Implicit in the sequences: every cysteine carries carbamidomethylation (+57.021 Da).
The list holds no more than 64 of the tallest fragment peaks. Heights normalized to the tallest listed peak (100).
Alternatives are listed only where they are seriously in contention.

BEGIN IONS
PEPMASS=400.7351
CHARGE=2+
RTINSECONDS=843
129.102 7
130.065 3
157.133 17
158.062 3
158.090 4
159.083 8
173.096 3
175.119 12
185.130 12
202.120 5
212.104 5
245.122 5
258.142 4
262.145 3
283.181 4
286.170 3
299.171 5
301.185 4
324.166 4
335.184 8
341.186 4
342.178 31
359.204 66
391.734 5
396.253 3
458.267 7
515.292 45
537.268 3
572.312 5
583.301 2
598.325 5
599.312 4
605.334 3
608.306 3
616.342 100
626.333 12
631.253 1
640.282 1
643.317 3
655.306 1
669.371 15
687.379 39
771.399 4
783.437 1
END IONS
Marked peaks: 157.13 -> a2+ | 175.12 -> y1+ | 185.13 -> b2+ | 245.12 -> y2-NH3+ | 335.18 -> y7-H2O++ | 342.18 -> y3-NH3+ | 359.20 -> y3+ | 391.73 -> precursor-H2O++ | 515.29 -> y5+ | 598.33 -> y6-H2O+ | 599.31 -> y6-NH3+ | 616.34 -> y6+ | 669.37 -> y7-H2O+ | 687.38 -> y7+
Call: LATGVPSR
Certainty: very strong
Modifications: none; Molecular formula: C34H61N11O11; Error: +0.6 ppm; Share of listed intensity explained: 76%; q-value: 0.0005; Order not fixed by the main ion series: G4-V5, P6-S7

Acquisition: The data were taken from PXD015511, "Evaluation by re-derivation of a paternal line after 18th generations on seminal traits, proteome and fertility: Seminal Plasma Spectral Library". The sample under study is from Oryctolagus cuniculus. Sample conditions: strain: paternal line R; material: seminal plasma; extract: 1D SDS-PAGE gel slices, in-gel trypsin digest. Proteins were proteolysed with trypsin. Instrument = TripleTOF 5600.